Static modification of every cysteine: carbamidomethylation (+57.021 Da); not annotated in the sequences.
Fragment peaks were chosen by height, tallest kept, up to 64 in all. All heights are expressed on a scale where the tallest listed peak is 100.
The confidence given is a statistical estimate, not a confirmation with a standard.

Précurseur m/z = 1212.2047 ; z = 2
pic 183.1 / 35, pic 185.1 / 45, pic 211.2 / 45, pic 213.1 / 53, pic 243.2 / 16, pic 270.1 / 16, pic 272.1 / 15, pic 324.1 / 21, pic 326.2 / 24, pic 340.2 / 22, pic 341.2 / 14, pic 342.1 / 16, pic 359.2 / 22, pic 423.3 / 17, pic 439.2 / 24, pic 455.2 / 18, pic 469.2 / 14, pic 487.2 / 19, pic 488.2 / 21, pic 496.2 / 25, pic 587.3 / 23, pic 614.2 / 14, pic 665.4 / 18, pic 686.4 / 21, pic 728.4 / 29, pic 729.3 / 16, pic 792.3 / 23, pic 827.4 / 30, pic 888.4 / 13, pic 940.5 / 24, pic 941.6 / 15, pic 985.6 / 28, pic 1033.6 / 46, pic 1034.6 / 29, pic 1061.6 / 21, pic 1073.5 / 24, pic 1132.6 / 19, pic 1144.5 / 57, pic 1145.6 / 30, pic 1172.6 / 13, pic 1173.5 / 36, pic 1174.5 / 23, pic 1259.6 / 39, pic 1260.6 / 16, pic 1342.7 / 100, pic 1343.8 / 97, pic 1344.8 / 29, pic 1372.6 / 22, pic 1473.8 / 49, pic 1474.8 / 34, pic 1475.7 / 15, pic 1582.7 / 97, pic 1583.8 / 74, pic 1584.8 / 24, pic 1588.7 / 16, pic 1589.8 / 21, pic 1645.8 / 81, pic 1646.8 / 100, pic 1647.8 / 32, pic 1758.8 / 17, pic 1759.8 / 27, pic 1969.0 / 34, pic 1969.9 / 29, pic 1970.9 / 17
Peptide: VILEPLIGDMPLVGALSIFFLR(+10.01) (0.99)
PTMs: a heavy SILAC label on R22
Formula: C110[13C]6H189N21[15N]4O28S
Calculated mass: 2422.3937 Da
Protein's organism: Homo sapiens
Measured neutral mass: 2422.395 Da
Labelled peaks:
pic 183.1 / 35 = unassigned, pic 185.1 / 45 = a2+ or y1+, pic 211.2 / 45 = unassigned, pic 213.1 / 53 = b2+, pic 243.2 / 16 = unassigned, pic 270.1 / 16 = unassigned, pic 272.1 / 15 = unassigned, pic 324.1 / 21 = unassigned, pic 326.2 / 24 = b3+, pic 340.2 / 22 = unassigned, pic 341.2 / 14 = unassigned, pic 342.1 / 16 = unassigned, pic 359.2 / 22 = unassigned, pic 423.3 / 17 = unassigned, pic 439.2 / 24 = unassigned, pic 455.2 / 18 = b4+, pic 469.2 / 14 = unassigned, pic 487.2 / 19 = unassigned, pic 488.2 / 21 = unassigned, pic 496.2 / 25 = unassigned, pic 587.3 / 23 = unassigned, pic 614.2 / 14 = unassigned, pic 665.4 / 18 = b6+, pic 686.4 / 21 = unassigned, pic 728.4 / 29 = y13-H2O++, pic 729.3 / 16 = unassigned, pic 792.3 / 23 = y6+, pic 827.4 / 30 = unassigned, pic 888.4 / 13 = y7-NH3+, pic 940.5 / 24 = unassigned, pic 941.6 / 15 = unassigned, pic 985.6 / 28 = unassigned, pic 1033.6 / 46 = y9+, pic 1034.6 / 29 = y9+ iso1, pic 1061.6 / 21 = unassigned, pic 1073.5 / 24 = unassigned, pic 1132.6 / 19 = y10+, pic 1144.5 / 57 = unassigned, pic 1145.6 / 30 = unassigned, pic 1172.6 / 13 = unassigned, pic 1173.5 / 36 = unassigned, pic 1174.5 / 23 = unassigned, pic 1259.6 / 39 = unassigned, pic 1260.6 / 16 = unassigned, pic 1342.7 / 100 = y12+, pic 1343.8 / 97 = y12+ iso1, pic 1344.8 / 29 = unassigned, pic 1372.6 / 22 = unassigned, pic 1473.8 / 49 = y13+, pic 1474.8 / 34 = y13+ iso1, pic 1475.7 / 15 = unassigned, pic 1582.7 / 97 = unassigned, pic 1583.8 / 74 = unassigned, pic 1584.8 / 24 = unassigned, pic 1588.7 / 16 = y14+, pic 1589.8 / 21 = unassigned, pic 1645.8 / 81 = y15+, pic 1646.8 / 100 = y15+ iso1, pic 1647.8 / 32 = unassigned, pic 1758.8 / 17 = y16+, pic 1759.8 / 27 = unassigned, pic 1969.0 / 34 = y18+, pic 1969.9 / 29 = y18+ iso1, pic 1970.9 / 17 = unassigned

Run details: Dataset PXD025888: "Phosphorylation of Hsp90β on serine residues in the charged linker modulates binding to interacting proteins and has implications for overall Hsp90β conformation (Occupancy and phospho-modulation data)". Organism(s): Homo sapiens. The instrument in this experiment was Orbitrap Fusion. MS2 resolution: low (0.5 m/z tolerance).